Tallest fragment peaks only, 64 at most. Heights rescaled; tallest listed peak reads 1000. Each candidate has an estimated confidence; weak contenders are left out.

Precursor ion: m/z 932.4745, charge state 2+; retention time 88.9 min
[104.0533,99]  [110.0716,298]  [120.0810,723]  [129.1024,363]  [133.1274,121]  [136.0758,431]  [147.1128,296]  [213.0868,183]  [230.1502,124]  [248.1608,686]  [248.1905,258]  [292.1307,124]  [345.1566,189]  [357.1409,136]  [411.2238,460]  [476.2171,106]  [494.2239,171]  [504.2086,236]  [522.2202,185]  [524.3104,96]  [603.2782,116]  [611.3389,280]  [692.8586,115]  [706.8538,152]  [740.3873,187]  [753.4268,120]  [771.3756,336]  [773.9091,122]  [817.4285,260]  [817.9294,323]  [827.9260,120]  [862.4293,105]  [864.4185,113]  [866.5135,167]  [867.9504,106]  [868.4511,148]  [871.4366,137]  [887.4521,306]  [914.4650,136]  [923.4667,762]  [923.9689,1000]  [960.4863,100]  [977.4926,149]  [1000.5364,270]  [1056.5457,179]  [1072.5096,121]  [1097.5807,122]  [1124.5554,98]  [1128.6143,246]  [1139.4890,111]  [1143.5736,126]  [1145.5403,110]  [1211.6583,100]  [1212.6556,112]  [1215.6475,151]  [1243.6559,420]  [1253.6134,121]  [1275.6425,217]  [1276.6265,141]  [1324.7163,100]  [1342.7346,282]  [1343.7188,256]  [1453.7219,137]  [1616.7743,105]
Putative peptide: ETSGFVDKLFESLYTK
Estimated confidence: near certain
Modified residues: none
Monoisotopic mass: 1862.9302 Da
Mass error: +2.3 ppm
Intensity explained: 68%
Backbone bonds with an ion: 13 of 15
From protein: RNA-binding protein 27 (RBM27, Q9P2N5)
Residues: 60-75
Organism: Homo sapiens
Order not shown by the fragments: G4-F5, D7-K8
Assignments: imm. F at 120.0810, y_1-18 at 129.1024, imm. Y at 136.0758, y_1 at 147.1128, b_2-18 at 213.0868, y_2-18 at 230.1502, y_2 at 248.1608, int. SGF at 292.1307, b_4-18 at 357.1409, y_3 at 411.2238, a_5 at 494.2239, b_5-18 at 504.2086, b_5 at 522.2202, y_4 at 524.3104, b_6-18 at 603.2782, y_5 at 611.3389, y_6 at 740.3873, y_13^2 at 773.9091, y_14^2 at 817.4285, y_14^2 13C at 817.9294, b_8 at 864.4185, y_15^2 at 867.9504, y_15^2 13C at 868.4511, y_7 at 887.4521, prec-18^2 at 923.4667, prec-17^2 at 923.9689, b_9 at 977.4926, y_8 at 1000.5364, b_10 at 1124.5554, y_10 at 1243.6559, b_11 at 1253.6134, y_11-18 at 1324.7163, y_11 at 1342.7346, b_13 at 1453.7219, b_14 at 1616.7743

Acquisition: Species sampled: Homo sapiens. The sample: extract: whole proteome; method: triplex SILAC (light/medium/heavy), basic reversed-phase fractionation, Q Exactive; silac mix: light lenalidomide 1 uM, medium lenalidomide 10 uM, heavy DMSO; fraction: 04. The protein sample was treated with trypsin for digestion. The fragments were produced by HCD.